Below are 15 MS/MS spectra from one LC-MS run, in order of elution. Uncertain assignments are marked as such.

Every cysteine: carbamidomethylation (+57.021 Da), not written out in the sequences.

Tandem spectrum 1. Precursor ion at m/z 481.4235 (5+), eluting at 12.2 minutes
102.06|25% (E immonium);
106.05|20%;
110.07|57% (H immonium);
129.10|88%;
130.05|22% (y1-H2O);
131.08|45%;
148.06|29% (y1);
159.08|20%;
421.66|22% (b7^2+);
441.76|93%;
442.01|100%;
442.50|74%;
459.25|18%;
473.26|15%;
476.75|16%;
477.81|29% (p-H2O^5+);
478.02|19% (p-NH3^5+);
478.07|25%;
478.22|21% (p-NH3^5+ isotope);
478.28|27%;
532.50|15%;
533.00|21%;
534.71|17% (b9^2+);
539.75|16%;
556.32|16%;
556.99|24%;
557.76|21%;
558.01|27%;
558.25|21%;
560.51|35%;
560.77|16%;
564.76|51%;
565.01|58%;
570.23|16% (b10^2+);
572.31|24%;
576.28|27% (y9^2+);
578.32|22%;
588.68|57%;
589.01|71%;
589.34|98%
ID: HEEHDHGPEALHRQHRGMTE
Probability: 90%
Alternative assignments: none close
Formula: C98H147N37O33S
Error: +5.3 ppm
Protein: Zinc transporter ZIP10 (SLC39A10, Q9ULF5)
Location: 26-45
Protein's organism: Homo sapiens

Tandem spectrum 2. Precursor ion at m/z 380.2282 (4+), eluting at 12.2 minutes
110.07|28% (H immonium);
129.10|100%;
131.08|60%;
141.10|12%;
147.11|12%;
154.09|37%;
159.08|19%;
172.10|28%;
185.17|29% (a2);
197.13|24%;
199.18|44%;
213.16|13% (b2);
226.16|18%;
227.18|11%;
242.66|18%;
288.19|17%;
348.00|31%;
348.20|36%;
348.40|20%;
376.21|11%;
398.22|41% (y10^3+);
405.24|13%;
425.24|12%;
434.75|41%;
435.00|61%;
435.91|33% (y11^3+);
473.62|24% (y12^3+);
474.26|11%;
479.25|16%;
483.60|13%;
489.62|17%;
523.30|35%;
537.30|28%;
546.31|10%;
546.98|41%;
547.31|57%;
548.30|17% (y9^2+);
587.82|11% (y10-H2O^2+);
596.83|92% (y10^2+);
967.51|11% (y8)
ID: VLLPKKTESHHKT
Probability: 85%
Alternative assignments: none close
Formula: C68H116N20O19
Error: +7.3 ppm
Protein: Histone H2A type 1-J (H2AC14, Q99878)
Location: 115-127
Protein's organism: Homo sapiens

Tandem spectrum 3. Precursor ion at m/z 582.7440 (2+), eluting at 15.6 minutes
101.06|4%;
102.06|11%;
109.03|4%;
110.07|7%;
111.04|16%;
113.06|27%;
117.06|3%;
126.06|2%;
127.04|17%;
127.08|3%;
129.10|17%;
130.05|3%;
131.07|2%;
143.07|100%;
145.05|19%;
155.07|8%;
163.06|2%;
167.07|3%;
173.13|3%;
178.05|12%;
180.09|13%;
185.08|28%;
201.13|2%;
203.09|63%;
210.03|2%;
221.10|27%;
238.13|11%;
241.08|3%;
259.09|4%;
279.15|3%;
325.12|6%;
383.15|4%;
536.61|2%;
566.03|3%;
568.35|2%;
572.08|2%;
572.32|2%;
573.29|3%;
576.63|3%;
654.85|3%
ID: no confident match

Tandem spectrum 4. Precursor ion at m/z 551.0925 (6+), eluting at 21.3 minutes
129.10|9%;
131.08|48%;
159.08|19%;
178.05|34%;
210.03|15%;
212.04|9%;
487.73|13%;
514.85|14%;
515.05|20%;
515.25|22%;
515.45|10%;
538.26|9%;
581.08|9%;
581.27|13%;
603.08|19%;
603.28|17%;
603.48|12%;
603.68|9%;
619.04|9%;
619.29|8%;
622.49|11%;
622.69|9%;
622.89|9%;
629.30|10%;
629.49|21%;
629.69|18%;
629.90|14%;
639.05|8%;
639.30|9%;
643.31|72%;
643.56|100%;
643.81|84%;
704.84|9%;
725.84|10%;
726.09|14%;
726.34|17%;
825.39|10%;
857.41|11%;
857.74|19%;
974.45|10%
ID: no peptide assigned

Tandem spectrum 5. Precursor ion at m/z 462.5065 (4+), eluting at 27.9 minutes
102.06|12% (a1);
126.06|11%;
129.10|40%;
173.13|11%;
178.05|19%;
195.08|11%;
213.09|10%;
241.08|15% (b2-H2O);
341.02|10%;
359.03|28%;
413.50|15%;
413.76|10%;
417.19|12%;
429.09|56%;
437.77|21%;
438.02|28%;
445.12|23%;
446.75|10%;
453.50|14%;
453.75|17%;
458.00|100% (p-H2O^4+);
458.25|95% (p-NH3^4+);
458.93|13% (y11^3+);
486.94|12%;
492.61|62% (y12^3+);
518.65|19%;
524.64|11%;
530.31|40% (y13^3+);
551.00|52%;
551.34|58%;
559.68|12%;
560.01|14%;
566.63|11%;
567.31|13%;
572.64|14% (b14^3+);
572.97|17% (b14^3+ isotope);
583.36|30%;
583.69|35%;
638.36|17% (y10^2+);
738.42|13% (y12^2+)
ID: EELTVKIKCDKEKNL
Probability: 85%
Alternative assignments: none close
Formula: C79H139N21O27S
Error: +5.3 ppm
Protein: Endoplasmin (HSP90B1, P14625)
Location: 130-144
Protein's organism: Homo sapiens

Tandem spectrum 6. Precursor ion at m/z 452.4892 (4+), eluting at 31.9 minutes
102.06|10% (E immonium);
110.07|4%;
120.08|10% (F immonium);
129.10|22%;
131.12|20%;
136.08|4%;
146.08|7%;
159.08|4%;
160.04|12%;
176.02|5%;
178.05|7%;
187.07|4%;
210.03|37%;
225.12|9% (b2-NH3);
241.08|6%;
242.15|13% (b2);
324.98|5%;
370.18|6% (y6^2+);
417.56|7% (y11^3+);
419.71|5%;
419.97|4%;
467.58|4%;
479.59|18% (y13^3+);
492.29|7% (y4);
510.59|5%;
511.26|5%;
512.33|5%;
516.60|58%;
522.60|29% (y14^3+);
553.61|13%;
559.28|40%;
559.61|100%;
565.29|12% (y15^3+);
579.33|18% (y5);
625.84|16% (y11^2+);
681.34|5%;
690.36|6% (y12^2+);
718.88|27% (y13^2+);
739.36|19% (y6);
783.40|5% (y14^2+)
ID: LQEGEGRLGKCSARVF
Probability: 99%
Alternative assignments: none close
Formula: C76H127N25O24S
Error: +3.9 ppm
Protein: Retinoic acid receptor responder protein 1 (RARRES1, P49788)
Location: 116-131
Protein's organism: Homo sapiens

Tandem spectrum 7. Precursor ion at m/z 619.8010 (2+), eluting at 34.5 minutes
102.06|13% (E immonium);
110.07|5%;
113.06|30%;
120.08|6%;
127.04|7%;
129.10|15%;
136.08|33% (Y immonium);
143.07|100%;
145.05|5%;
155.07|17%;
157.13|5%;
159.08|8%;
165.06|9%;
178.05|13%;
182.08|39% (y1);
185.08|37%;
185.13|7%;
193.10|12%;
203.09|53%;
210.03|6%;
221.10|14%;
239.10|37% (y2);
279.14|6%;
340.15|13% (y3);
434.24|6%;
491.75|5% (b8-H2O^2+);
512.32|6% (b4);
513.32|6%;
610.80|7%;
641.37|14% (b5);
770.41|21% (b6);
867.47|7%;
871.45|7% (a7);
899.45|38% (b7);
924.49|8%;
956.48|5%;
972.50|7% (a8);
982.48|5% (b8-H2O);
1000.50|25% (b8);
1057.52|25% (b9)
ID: LRELEEETGY
Probability: 99%
Alternative assignments: none close
Formula: C53H83N13O21
Error: +3.9 ppm
Protein: ADP-sugar pyrophosphatase (NUDT5, Q9UKK9)
Location: 110-119
Protein's organism: Homo sapiens

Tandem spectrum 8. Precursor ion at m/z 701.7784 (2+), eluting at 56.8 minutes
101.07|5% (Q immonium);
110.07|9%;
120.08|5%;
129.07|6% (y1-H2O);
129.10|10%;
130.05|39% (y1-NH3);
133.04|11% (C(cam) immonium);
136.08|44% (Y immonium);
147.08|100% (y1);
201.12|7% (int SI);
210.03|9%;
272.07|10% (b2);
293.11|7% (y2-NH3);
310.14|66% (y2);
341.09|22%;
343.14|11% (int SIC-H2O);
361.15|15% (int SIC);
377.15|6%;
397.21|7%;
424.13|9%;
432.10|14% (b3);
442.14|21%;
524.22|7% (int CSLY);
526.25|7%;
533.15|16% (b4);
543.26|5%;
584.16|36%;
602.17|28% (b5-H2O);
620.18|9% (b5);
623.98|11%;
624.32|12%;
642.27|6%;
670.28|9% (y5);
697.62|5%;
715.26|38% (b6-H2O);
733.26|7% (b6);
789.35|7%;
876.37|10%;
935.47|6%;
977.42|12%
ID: [Gln->pyro-Glu]-QCCTSICSLYQ
Probability: 99%
Alternative assignments: none close
Formula: C56H87N15O21S3
Error: +4.2 ppm
Protein: Insulin (INS, P01308)
Location: 94-104
Protein's organism: Homo sapiens

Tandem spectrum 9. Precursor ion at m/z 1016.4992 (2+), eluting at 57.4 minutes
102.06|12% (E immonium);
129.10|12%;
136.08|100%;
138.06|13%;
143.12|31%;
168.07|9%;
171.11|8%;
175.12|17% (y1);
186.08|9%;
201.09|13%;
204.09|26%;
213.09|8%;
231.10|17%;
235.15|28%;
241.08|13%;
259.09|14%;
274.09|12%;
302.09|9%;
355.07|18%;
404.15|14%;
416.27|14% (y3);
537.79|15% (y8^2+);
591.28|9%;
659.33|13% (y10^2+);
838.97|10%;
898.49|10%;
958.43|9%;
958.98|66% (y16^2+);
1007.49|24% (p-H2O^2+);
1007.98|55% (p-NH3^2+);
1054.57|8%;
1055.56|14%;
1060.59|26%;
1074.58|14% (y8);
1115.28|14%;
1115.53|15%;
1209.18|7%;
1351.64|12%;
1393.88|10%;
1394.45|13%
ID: DLSQAAEQDEMRLELQR
Probability: 90%
Alternative assignments: none close
Formula: C82H138N26O32S
Error: +7.2 ppm
Protein: Somatostatin (SST, P61278)
Location: 72-88
Protein's organism: Homo sapiens

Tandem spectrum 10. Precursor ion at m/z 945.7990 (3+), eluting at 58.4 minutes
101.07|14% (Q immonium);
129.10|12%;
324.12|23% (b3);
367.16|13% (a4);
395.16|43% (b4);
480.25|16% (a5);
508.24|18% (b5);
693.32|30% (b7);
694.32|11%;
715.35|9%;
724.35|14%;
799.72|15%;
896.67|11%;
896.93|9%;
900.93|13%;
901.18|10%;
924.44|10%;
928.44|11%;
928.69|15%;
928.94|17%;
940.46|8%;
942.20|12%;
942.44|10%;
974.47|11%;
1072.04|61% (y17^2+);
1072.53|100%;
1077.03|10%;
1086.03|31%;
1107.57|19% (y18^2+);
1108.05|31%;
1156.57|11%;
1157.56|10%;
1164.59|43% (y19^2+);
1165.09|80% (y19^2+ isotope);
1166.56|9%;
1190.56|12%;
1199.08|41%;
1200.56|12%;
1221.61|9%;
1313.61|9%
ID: [Gln->pyro-Glu]-QPDAINAPVTCCYNFTNRKISVQR
Probability: 60%
Alternative assignments: none close

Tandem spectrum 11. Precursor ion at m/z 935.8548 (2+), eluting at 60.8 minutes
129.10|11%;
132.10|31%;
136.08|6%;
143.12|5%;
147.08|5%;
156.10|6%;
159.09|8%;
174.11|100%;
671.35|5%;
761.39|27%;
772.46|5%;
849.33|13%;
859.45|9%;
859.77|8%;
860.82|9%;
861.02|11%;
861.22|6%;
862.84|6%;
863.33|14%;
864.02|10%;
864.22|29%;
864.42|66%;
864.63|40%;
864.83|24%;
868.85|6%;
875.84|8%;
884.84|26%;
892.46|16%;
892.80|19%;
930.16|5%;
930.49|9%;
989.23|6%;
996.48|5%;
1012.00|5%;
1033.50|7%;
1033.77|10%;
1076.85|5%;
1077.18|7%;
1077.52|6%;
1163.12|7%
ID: no peptide assigned

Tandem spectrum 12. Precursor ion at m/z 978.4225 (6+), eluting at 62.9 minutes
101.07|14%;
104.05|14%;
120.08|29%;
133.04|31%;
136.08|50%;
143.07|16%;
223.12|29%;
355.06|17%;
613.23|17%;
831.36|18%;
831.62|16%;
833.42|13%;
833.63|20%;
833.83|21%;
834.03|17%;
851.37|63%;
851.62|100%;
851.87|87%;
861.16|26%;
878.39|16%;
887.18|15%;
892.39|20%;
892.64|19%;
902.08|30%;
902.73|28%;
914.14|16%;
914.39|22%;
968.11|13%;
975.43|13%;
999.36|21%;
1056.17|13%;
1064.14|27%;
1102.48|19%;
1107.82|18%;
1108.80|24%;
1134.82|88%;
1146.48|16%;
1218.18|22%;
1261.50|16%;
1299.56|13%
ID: unassigned

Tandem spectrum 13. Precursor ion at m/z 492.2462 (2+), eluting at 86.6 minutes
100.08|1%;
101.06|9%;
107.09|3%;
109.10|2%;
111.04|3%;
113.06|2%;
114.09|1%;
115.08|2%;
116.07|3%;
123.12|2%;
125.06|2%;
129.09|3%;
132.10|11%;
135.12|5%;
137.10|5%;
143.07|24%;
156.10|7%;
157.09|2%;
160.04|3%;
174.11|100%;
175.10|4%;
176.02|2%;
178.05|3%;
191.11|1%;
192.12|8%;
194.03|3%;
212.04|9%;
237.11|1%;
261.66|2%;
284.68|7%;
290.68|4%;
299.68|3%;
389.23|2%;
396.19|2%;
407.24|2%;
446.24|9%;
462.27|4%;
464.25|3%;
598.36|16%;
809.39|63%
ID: not identified

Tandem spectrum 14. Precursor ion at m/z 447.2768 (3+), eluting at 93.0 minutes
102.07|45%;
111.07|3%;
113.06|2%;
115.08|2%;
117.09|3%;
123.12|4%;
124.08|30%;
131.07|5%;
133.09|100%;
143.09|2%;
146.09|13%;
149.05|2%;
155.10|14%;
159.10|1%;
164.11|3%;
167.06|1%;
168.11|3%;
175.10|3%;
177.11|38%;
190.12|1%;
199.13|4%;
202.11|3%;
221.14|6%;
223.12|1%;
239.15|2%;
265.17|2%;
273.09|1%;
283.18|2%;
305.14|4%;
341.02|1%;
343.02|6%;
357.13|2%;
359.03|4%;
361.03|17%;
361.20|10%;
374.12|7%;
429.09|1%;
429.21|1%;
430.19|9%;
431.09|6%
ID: none found

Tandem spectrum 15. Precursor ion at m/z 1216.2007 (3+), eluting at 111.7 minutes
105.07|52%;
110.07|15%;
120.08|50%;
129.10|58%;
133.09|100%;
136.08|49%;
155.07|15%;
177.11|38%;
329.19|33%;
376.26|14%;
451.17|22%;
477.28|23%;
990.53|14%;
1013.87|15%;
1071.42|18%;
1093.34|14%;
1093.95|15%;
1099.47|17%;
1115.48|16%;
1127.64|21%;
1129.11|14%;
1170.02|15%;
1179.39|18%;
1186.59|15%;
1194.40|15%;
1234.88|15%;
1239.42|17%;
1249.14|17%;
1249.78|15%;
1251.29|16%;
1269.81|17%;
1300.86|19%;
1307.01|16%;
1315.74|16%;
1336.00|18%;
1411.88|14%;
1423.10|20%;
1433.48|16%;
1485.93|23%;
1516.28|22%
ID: no confident match

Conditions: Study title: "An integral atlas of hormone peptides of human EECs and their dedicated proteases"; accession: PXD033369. Species sampled: Homo sapiens. Lysates: urea lysis, methanol/chloroform peptide extraction; supernatants acidified. Reduction/alkylation, Oasis HLB SPE. Nano-LC C18 (Poroshell 50 cm), 95 min gradient, Orbitrap Exploris 480 DDA, stepped HCD. The sample: genotype: wild type. The workflow contained no protease digestion step. Mass spectrometer: Orbitrap Exploris 480.